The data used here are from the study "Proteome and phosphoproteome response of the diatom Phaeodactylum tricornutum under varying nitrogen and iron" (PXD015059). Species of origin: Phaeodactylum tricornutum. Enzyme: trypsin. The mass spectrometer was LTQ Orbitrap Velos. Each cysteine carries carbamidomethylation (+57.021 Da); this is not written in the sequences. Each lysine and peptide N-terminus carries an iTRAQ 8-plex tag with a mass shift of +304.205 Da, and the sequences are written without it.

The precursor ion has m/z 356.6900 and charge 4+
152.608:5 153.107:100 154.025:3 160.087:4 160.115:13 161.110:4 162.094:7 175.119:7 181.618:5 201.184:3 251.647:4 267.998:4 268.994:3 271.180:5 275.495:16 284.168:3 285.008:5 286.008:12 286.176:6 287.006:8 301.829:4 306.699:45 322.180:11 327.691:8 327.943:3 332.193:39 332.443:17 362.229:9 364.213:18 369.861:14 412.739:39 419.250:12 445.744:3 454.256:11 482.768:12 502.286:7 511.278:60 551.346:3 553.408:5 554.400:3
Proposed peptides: {"GGT(ph)PDAPLRR": 0.99}
Modified residues: phosphorylation on T3 | Precursor mass error: +1.5 ppm | Intensity explained: 44% | Backbone bonds with an ion: 7 of 9 | Protein: Uncharacterized protein (PHATR_46888, B5Y437) | Species: Phaeodactylum tricornutum | Order taken from the database: P7-R9
Annotated peaks: 175.119 -> y1 | 271.180 -> y4++ | 275.495 -> y7+++ | 306.699 -> y5++ | 332.193 -> p-H3PO4++++ | 332.443 -> p-H3PO4++++ isotope | 362.229 -> b1 | 364.213 -> y6++ | 412.739 -> y7++ | 419.250 -> b2 | 454.256 -> y8-H3PO4++ | 482.768 -> y9-H3PO4++ | 502.286 -> b3-H3PO4